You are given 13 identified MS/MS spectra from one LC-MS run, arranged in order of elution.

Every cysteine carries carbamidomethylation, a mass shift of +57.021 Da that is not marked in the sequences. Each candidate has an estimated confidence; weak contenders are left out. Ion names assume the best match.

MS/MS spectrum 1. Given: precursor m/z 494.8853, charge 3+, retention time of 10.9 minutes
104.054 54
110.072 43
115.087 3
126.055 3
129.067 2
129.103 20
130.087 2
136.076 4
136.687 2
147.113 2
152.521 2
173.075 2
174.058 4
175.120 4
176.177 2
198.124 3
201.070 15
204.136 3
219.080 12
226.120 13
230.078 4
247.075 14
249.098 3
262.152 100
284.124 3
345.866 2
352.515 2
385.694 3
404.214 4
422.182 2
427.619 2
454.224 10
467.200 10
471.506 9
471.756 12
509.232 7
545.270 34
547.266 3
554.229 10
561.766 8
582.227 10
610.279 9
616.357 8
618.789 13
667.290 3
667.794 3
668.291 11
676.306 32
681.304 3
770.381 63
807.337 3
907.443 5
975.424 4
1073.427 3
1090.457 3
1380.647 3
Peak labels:
m/z 175.12: y1 +R
m/z 262.15: y2 +S
m/z 545.27: y5 +PAD
m/z 770.38: y7 +PQ
m/z 385.69: y7++
m/z 907.44: y8 +H
m/z 454.22: y8++
m/z 561.77: y10++ +SQ
m/z 618.79: y11++ +N
m/z 676.31: y12++ +D
m/z 247.08: b2 +MD
m/z 610.28: y11-NH3++
m/z 667.79: y12-NH3++
m/z 219.08: a2
m/z 198.12: int. PQ-CO
m/z 226.12: int. PQ
m/z 230.08: int. DN
m/z 284.12: int. PAD
m/z 467.20: int. NSQH
m/z 104.05: imm. M
m/z 110.07: imm. H
Top hit: MDNSQHPQPADSR, 99%

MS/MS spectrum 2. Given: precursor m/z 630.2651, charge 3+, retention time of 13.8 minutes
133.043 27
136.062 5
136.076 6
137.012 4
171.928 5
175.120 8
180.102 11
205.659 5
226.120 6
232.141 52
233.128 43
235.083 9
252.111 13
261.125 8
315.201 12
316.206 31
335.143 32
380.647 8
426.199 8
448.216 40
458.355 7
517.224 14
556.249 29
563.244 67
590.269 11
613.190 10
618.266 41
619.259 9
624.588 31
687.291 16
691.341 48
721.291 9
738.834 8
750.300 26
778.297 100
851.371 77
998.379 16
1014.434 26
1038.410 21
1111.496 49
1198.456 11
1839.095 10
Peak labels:
m/z 175.12: y1 +R
m/z 232.14: y2 +G
m/z 448.22: y4 +SE
m/z 563.24: y5 +D
m/z 691.34: y6 +K
m/z 851.37: y7 +C
m/z 1014.43: y8 +Y
m/z 1111.50: y9 +P
m/z 556.25: y9++
m/z 517.22: b4
m/z 618.27: b5 +T
m/z 778.30: b6 +C
m/z 1038.41: b8 +PY
m/z 1198.46: b9 +C
m/z 721.29: b11++ +KD
m/z 380.65: b6-H2O++
m/z 750.30: a6
m/z 624.59: precursor-NH3+++
m/z 233.13: int. PY-CO
m/z 261.13: int. PY
m/z 133.04: imm. C(cam)
m/z 136.08: imm. Y
Top hit: REACTCPYCKDSEGR, 99%

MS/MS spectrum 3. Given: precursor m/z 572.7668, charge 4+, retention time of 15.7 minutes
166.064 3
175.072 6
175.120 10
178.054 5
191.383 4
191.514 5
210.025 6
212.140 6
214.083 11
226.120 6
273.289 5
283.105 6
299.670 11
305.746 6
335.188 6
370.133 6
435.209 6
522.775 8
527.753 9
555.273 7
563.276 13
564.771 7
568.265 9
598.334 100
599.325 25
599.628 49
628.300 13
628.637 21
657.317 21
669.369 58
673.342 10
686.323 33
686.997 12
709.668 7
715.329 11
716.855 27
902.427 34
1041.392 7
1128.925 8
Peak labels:
m/z 175.12: y1 +R
m/z 598.33: y5
m/z 299.67: y5++
m/z 669.37: y6 +A
m/z 335.19: y6++
m/z 673.34: y13++
m/z 716.86: y14++ +S
m/z 628.30: y18+++
m/z 657.32: y19+++ +S
m/z 686.32: y20+++ +S
m/z 715.33: y21+++ +S
m/z 214.08: b3-H2O
m/z 568.27: precursor-H2O++++
m/z 175.07: int. SS
m/z 226.12: int. PQ
m/z 628.64: y18+++ isotope
Top hit: GSSSSSPEHSASSDSTKAPQTPR, 90%

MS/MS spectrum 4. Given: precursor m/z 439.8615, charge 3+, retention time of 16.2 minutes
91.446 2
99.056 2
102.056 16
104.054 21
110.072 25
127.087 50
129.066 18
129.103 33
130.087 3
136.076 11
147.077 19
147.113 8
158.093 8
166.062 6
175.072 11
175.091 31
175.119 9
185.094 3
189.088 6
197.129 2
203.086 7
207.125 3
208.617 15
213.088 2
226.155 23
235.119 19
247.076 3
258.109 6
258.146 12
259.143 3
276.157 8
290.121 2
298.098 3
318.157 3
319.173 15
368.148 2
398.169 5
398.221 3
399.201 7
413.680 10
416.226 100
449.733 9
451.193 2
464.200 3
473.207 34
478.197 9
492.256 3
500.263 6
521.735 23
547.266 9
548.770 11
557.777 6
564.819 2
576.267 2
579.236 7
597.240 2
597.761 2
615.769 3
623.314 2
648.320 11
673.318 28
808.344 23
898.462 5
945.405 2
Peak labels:
m/z 175.12: y1 +R
m/z 319.17: y3 +SG
m/z 416.23: y4 +P
m/z 208.62: y4++
m/z 547.27: y5 +M
m/z 648.32: y6 +T
m/z 808.34: y7 +C
m/z 945.41: y8 +H
m/z 473.21: y8++
m/z 521.74: y9++ +P
m/z 615.77: y11++ +ST
m/z 175.07: b2 +SS
m/z 158.09: y1-NH3
m/z 398.22: y4-H2O
m/z 399.20: y4-NH3
m/z 464.20: y8-H2O++
m/z 258.11: b3-H2O
m/z 147.08: a2
m/z 185.09: int. PS
m/z 189.09: int. ST
m/z 207.13: int. PH-CO
m/z 235.12: int. PH
m/z 298.10: int. HC
m/z 104.05: imm. M
m/z 110.07: imm. H
Top hit: SSTPHCTMPSGR, 99%

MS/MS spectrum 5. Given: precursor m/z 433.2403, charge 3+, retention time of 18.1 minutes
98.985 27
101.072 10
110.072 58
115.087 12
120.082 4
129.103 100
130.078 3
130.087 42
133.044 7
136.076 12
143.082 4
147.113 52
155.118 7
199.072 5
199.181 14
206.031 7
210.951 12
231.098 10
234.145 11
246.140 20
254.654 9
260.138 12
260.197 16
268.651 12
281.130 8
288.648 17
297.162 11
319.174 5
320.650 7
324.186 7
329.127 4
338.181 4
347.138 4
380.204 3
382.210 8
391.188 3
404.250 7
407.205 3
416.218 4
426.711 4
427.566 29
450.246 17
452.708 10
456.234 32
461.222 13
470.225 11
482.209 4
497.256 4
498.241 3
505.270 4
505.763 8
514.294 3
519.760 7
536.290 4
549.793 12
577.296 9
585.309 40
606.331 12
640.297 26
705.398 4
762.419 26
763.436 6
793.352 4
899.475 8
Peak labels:
m/z 147.11: y1 +K
m/z 260.20: y2 +L
m/z 606.33: y5 +CSV
m/z 705.40: y6 +V
m/z 762.42: y7 +G
m/z 899.48: y8 +H
m/z 450.25: y8++
m/z 549.79: y10++ +AQ
m/z 585.31: y11++ +A
m/z 536.29: b5
m/z 268.65: b5++
m/z 297.16: b6++ +G
m/z 426.71: b8++ +VC
m/z 470.23: b9++ +S
m/z 519.76: b10++ +V
m/z 129.10: y1-H2O
m/z 130.09: y1-NH3
m/z 505.27: y9-H2O++
m/z 505.76: y9-NH3++
m/z 382.21: b4-NH3
m/z 260.14: b5-NH3++
m/z 288.65: b6-NH3++
m/z 338.18: b7-NH3++
m/z 461.22: b9-H2O++
m/z 427.57: precursor-NH3+++
m/z 115.09: int. AA-CO
m/z 143.08: int. AA
m/z 329.13: int. VCS-H2O
m/z 347.14: int. VCS
m/z 101.07: imm. Q
m/z 110.07: imm. H
m/z 133.04: imm. C(cam)
Top hit: KAAQHGVCSVLK, 99%

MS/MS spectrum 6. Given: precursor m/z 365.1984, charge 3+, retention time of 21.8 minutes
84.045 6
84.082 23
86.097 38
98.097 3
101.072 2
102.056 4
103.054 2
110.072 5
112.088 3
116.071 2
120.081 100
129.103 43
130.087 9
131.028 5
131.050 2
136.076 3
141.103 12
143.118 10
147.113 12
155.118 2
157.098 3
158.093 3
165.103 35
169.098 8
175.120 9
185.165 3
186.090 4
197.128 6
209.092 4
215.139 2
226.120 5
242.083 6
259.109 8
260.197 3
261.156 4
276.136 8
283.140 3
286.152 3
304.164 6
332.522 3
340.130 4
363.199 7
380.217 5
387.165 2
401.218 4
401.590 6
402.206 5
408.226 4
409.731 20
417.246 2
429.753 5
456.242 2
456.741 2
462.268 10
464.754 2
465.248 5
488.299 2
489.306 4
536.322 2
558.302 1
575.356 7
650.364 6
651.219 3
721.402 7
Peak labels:
m/z 147.11: y1 +K
m/z 261.16: y2 +N
m/z 408.23: y3 +F
m/z 536.32: y4 +K
m/z 650.36: y5 +N
m/z 721.40: y6 +A
m/z 409.73: y7++ +P
m/z 276.14: b2 +FQ
m/z 129.10: y1-H2O
m/z 130.09: y1-NH3
m/z 401.22: y7-NH3++
m/z 465.25: y8-NH3++
m/z 259.11: b2-NH3
m/z 283.14: int. PAN
m/z 558.30: int. PANKF
m/z 84.05: imm. Q-NH3
m/z 84.08: imm. K-NH3
m/z 101.07: imm. Q
m/z 120.08: imm. F
Top hit: FQPANKFNK, 99%

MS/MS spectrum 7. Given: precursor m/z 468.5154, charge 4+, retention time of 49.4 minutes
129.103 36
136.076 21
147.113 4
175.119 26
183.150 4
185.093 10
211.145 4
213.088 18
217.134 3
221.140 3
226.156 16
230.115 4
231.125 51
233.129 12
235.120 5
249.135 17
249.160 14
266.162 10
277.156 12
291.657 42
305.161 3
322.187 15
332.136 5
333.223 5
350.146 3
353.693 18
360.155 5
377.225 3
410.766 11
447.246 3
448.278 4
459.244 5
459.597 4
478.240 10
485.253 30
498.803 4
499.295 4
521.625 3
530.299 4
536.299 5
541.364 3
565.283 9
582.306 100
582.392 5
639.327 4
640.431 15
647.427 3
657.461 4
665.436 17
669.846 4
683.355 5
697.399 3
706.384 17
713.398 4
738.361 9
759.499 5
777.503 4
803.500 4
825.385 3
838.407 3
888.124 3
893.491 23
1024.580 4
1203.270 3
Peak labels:
m/z 175.12: y1 +R
m/z 322.19: y2 +F
m/z 485.25: y3 +Y
m/z 582.31: y4 +P
m/z 291.66: y4++
m/z 683.36: y5 +T
m/z 893.49: y7 +PL
m/z 447.25: y7++
m/z 697.40: y11++
m/z 266.16: b2 +KH
m/z 478.24: b4 +PD
m/z 305.16: y2-NH3
m/z 565.28: y4-NH3
m/z 249.14: b2-NH3
m/z 183.15: int. PL-CO
m/z 185.09: int. PD-CO
m/z 211.15: int. PL
m/z 213.09: int. PD
m/z 226.16: int. PK
m/z 235.12: int. HP
m/z 350.15: int. HPD
m/z 360.16: int. PDF
m/z 665.44: int. PKKPLT
m/z 713.40: int. PDFPKK
m/z 136.08: imm. Y
Top hit: KHPDFPKKPLTPYFR, 99%

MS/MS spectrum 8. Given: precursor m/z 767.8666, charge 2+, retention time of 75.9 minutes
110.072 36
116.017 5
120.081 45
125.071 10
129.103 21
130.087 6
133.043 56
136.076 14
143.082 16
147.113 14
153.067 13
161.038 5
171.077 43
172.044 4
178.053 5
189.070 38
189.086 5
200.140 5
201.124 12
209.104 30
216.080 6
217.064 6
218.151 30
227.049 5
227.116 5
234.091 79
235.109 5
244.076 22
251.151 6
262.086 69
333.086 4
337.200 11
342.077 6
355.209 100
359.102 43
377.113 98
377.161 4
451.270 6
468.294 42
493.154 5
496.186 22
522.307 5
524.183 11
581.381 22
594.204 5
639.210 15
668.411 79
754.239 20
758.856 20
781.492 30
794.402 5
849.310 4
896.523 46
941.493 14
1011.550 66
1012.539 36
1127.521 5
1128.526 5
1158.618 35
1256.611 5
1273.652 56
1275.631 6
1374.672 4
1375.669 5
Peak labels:
m/z 147.11: y1 +K
m/z 218.15: y2 +A
m/z 355.21: y3 +H
m/z 468.29: y4 +L
m/z 581.38: y5 +L
m/z 668.41: y6 +S
m/z 781.49: y7 +I
m/z 896.52: y8 +D
m/z 1011.55: y9 +D
m/z 1158.62: y10 +F
m/z 1273.65: y11 +D
m/z 262.09: b2 +CT
m/z 377.11: b3 +D
m/z 524.18: b4 +F
m/z 639.21: b5 +D
m/z 754.24: b6 +D
m/z 129.10: y1-H2O
m/z 130.09: y1-NH3
m/z 200.14: y2-H2O
m/z 201.12: y2-NH3
m/z 337.20: y3-H2O
m/z 451.27: y4-NH3
m/z 1256.61: y11-NH3
m/z 244.08: b2-H2O
m/z 359.10: b3-H2O
m/z 849.31: b7-H2O
m/z 133.04: a1
m/z 234.09: a2
m/z 496.19: a4
m/z 758.86: precursor-H2O++
m/z 209.10: int. HA
m/z 251.15: int. LH
m/z 493.15: int. DFDD
m/z 110.07: imm. H
m/z 120.08: imm. F
Top hit: CTDFDDISLLHAK, 99%

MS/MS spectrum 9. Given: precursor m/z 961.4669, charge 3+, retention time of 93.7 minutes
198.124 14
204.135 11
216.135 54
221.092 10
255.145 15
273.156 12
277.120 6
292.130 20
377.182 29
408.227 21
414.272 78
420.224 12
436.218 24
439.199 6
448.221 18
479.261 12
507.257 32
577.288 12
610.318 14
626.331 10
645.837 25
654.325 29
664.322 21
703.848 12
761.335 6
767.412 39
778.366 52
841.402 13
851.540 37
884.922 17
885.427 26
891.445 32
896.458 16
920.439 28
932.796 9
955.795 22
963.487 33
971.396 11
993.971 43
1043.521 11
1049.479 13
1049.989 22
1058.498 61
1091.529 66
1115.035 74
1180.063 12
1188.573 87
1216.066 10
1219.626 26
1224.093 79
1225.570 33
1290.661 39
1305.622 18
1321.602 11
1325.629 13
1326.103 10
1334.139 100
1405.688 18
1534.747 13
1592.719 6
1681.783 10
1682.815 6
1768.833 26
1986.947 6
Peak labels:
m/z 577.29: y4
m/z 664.32: y5 +S
m/z 778.37: y6 +N
m/z 891.45: y7 +L
m/z 1091.53: y9 +EA
m/z 1219.63: y10 +K
m/z 610.32: y10++
m/z 1290.66: y11 +A
m/z 645.84: y11++
m/z 1405.69: y12 +D
m/z 1534.75: y13 +E
m/z 1681.78: y14 +F
m/z 841.40: y14++
m/z 1768.83: y15 +S
m/z 884.92: y15++
m/z 920.44: y16++ +A
m/z 1986.95: y17 +F
m/z 993.97: y17++
m/z 1058.50: y18++ +E
m/z 1115.04: y19++ +I
m/z 1188.57: y20++ +F
m/z 1224.09: y21++ +A
m/z 1305.62: y22++ +Y
m/z 1334.14: y23++ +G
m/z 216.14: b2 +SK
m/z 273.16: b3 +G
m/z 436.22: b4 +Y
m/z 507.26: b5 +A
m/z 654.33: b6 +F
m/z 767.41: b7 +I
m/z 896.46: b8 +E
m/z 1043.52: b9 +F
m/z 1592.72: b14
m/z 761.34: y6-NH3
m/z 1049.48: y18-H2O++
m/z 1049.99: y18-NH3++
m/z 1180.06: y20-NH3++
m/z 1325.63: y23-NH3++
m/z 198.12: b2-H2O
m/z 255.15: b3-H2O
m/z 408.23: a4
m/z 479.26: a5
m/z 626.33: a6
m/z 955.80: precursor-NH3+++
m/z 221.09: int. GY
m/z 277.12: int. EF
m/z 292.13: int. GYA
m/z 420.22: int. KGYA
m/z 439.20: int. GYAF
m/z 885.43: y15++ isotope
Top hit: SKGYAFIEFASFEDAKEALNSCNKR, 99%

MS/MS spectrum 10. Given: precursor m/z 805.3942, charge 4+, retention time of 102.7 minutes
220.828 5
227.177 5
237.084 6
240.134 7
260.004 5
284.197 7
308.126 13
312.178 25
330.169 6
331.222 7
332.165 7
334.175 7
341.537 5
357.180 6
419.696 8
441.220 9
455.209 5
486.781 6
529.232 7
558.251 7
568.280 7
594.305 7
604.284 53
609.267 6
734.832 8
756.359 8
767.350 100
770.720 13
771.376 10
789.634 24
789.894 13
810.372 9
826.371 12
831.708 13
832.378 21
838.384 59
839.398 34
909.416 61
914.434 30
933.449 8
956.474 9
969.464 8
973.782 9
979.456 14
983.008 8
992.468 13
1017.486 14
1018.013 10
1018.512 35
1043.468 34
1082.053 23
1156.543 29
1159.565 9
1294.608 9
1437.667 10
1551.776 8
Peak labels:
m/z 312.18: y2 +HR
m/z 441.22: y3 +E
m/z 604.28: y4 +Y
m/z 767.35: y5 +Y
m/z 838.38: y6 +A
m/z 419.70: y6++
m/z 909.42: y7 +A
m/z 455.21: y7++
m/z 831.71: y21+++
m/z 284.20: b3 +GLL
m/z 1437.67: b13
m/z 1018.01: b19++
m/z 1082.05: b20++ +Q
m/z 770.72: b21+++ +M(+15.99)
m/z 826.37: y14-NH3++
m/z 1294.61: y22-H2O++
m/z 227.18: int. LL
Top hit: GLLSELLHNCDGQLKGEVAQM(+15.99)AAYYEHR, 90%

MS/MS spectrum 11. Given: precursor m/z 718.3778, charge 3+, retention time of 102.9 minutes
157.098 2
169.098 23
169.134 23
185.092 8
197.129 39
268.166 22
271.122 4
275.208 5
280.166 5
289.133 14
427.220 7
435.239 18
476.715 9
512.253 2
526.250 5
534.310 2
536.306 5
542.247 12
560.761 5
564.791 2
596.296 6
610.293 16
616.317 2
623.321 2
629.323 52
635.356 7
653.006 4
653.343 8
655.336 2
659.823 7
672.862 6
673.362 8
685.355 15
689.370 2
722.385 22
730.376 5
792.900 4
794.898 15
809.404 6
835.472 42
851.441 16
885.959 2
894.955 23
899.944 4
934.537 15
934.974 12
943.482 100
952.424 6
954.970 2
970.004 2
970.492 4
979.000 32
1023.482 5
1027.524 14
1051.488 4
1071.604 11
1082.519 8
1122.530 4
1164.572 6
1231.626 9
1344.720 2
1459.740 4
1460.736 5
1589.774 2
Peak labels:
m/z 275.21: y2 +KK
m/z 435.24: y3 +C
m/z 534.31: y4 +V
m/z 635.36: y5 +T
m/z 722.39: y6 +S
m/z 835.47: y7 +L
m/z 934.54: y8 +V
m/z 1071.60: y9 +H
m/z 536.31: y9++
m/z 1231.63: y10 +C
m/z 616.32: y10++
m/z 1344.72: y11 +I
m/z 672.86: y11++
m/z 1459.74: y12 +D
m/z 730.38: y12++
m/z 794.90: y13++ +E
m/z 851.44: y14++ +I
m/z 894.96: y15++ +S
m/z 943.48: y16++ +P
m/z 629.32: y16+++
m/z 979.00: y17++ +A
m/z 653.01: y17+++
m/z 1027.52: y18++ +P
m/z 685.36: y18+++
m/z 197.13: b2 +VP
m/z 268.17: b3 +A
m/z 809.40: b8
m/z 1082.52: b10 +IC
m/z 610.29: b11++ +H
m/z 659.82: b12++ +V
m/z 885.96: y15-H2O++
m/z 934.97: y16-NH3++
m/z 970.00: y17-H2O++
m/z 970.49: y17-NH3++
m/z 169.13: a2
m/z 157.10: int. PS-CO
m/z 169.10: int. PA
m/z 185.09: int. PS
m/z 289.13: int. CK
m/z 427.22: int. PSIE
m/z 542.25: int. PSIED
m/z 655.34: int. PSIEDI
m/z 653.34: y17+++ isotope
m/z 673.36: y11++ isotope
m/z 1460.74: y12 isotope
Top hit: VPAPSIEDICHVLSTVCKK, 99%

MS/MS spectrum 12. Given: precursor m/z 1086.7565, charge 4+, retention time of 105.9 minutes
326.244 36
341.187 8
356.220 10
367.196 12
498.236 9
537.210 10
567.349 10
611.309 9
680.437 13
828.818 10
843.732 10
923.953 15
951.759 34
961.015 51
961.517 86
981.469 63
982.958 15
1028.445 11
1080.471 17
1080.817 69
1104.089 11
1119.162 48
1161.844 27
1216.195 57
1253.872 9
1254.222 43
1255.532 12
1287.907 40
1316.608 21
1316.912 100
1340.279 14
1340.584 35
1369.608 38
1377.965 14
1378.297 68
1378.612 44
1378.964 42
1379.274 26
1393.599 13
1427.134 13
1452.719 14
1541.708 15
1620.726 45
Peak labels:
m/z 367.20: y3 +YGK
m/z 498.24: y4 +M
m/z 923.95: y15++
m/z 981.47: y16++ +D
m/z 1369.61: y23++
m/z 1427.13: y24++ +D
m/z 951.76: y24+++
m/z 1080.47: y28+++
m/z 1161.84: y30+++ +ED
m/z 1216.20: y31+++ +Y
m/z 1253.87: y32+++ +L
m/z 1340.28: y35+++ +AST
m/z 1377.97: y36+++ +I
m/z 326.24: b3 +LVI
m/z 567.35: b6-H2O
m/z 680.44: b7-H2O
m/z 1378.30: y36+++ isotope
Top hit: LVIASTLYEDGTLDDGEYNPTDDRPSRADQFEYVMYGK, 90%

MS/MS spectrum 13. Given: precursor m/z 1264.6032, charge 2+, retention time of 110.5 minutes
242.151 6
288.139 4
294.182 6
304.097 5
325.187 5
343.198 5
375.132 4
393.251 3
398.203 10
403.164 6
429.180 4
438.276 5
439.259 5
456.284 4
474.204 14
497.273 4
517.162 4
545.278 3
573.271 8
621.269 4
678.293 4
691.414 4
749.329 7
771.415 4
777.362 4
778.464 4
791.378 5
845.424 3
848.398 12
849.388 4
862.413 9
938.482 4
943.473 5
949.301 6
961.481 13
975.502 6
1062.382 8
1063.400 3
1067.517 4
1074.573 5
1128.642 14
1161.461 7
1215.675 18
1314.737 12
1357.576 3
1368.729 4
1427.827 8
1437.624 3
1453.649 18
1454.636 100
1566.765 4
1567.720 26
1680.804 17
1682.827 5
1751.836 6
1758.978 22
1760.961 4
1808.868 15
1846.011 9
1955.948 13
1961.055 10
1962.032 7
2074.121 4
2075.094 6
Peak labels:
m/z 294.18: y2 +FK
m/z 393.25: y3 +V
m/z 1357.58: y11
m/z 1454.64: y12 +P
m/z 1567.72: y13 +L
m/z 1680.80: y14 +L
m/z 1751.84: y15 +A
m/z 1808.87: y16 +G
m/z 1955.95: y17 +F
m/z 474.20: b5
m/z 573.27: b6 +V
m/z 777.36: b8 +FG
m/z 848.40: b9 +A
m/z 961.48: b10 +L
m/z 1074.57: b11 +L
m/z 1437.62: y12-NH3
m/z 943.47: b10-H2O
m/z 545.28: a6
m/z 242.15: int. GAL
m/z 288.14: int. GMV
m/z 304.10: int. DGM
m/z 375.13: int. ADGM
m/z 403.16: int. DGMV
Top hit: VADGMVFGALLPCEECSGQ(+0.98)LVFK, 90%

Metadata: The sample was obtained from Homo sapiens. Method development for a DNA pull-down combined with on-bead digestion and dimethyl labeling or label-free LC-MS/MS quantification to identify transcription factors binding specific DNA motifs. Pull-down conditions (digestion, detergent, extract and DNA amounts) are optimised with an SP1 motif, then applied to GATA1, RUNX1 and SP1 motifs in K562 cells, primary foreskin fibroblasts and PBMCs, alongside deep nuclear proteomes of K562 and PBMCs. The sample: treatment: SP1 motif DNA; method: label-free; reduction/alkylation: DTT and iodoacetamide. Protease used: trypsin. Ion dissociation was performed by HCD.